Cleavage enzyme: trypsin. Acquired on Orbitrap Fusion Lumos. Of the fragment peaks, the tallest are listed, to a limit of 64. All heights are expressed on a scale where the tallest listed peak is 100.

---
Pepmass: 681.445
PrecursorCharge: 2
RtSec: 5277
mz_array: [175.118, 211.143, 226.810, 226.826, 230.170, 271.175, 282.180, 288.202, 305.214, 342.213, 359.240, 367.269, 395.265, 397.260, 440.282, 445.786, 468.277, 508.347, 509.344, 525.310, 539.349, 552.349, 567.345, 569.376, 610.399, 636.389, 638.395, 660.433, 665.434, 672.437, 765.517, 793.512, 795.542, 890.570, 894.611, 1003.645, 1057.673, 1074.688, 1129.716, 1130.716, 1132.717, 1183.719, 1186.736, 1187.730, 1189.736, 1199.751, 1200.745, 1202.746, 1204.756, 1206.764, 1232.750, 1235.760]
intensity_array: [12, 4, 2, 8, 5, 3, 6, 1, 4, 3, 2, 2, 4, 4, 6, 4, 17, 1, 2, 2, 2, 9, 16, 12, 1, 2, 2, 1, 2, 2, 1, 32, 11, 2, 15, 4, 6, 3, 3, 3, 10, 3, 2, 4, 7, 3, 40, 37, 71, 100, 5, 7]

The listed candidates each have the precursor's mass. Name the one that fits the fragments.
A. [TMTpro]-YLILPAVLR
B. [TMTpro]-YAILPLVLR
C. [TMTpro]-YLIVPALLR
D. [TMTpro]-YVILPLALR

[TMTpro]-YVILPLALR, labeled D. Matched ions (b and y): 5 for A, 5 for B, 8 for C and 12 for D.

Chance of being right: 99%
Labelled peaks: 175.118 -> y1, 271.175 -> y2-NH3, 282.180 -> int(PLA), 288.202 -> y2, 305.214 -> intact tag, 342.213 -> y3-NH3, 359.240 -> y3, 395.265 -> int(LPLA), 440.282 -> a1, 468.277 -> b1, 539.349 -> a2, 552.349 -> y5-NH3, 567.345 -> b2, 569.376 -> y5, 665.434 -> y6-NH3, 672.437 -> parent-H2O++, 765.517 -> a4, 793.512 -> b4, 795.542 -> y7, 890.570 -> b5, 894.611 -> y8, 1003.645 -> b6, 1074.688 -> b7